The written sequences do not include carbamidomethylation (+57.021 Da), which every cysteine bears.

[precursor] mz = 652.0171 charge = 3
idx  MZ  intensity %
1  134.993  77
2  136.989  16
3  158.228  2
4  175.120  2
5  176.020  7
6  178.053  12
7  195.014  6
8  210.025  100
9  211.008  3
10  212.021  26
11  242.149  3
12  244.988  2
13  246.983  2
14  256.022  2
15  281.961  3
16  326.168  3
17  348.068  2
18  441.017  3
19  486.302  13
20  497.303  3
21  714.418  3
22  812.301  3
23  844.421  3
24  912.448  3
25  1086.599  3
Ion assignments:
175.12,y1
242.15,b2
486.30,y4
714.42,y6
844.42,b7
Potential peptides:
  IQMKEDVPLDALDPLTR (0.90)
Modified residues: none
Theoretical neutral mass: 1953.0241 Da
Bonds covered: 5 of 16

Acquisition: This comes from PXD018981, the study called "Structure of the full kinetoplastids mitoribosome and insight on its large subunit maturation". Organisms in this study: Leishmania tarentolae and Trypanosoma cruzi cruzi. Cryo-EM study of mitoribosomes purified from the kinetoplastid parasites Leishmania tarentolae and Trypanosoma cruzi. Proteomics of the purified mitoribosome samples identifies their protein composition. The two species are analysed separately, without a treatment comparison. Protease for the digest: trypsin. Spectra were acquired on Q Exactive.